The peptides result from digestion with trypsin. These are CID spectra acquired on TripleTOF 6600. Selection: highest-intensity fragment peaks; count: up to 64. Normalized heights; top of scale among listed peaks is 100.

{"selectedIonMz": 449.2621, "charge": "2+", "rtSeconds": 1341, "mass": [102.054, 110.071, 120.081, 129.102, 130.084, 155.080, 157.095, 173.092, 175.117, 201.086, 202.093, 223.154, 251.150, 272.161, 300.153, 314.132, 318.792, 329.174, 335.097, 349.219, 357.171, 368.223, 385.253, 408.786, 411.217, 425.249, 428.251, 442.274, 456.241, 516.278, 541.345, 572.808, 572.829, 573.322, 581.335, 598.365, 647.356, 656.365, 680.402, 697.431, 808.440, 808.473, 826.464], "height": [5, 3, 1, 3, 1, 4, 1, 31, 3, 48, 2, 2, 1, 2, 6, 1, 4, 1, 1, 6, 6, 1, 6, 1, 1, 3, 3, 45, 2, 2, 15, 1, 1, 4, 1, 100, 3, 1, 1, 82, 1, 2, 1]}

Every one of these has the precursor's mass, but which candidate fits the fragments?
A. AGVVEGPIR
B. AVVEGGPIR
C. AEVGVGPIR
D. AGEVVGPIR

Answer: C

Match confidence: 99%
Ion assignments:
m/z 102.054: immonium E
m/z 129.102: int. VG-CO
m/z 155.080: int. GP
m/z 157.095: int. VG
m/z 173.092: a2+
m/z 175.117: y1+
m/z 201.086: b2+
m/z 272.161: a3+
m/z 300.153: b3+
m/z 349.219: y7++
m/z 357.171: b4+
m/z 368.223: y3-NH3+
m/z 385.253: y3+
m/z 425.249: y4-NH3+
m/z 428.251: a5+
m/z 442.274: y4+
m/z 456.241: b5+
m/z 541.345: y5+
m/z 581.335: y6-NH3+
m/z 598.365: y6+
m/z 680.402: y7-NH3+
m/z 697.431: y7+
m/z 808.473: y8-H2O+
m/z 826.464: y8+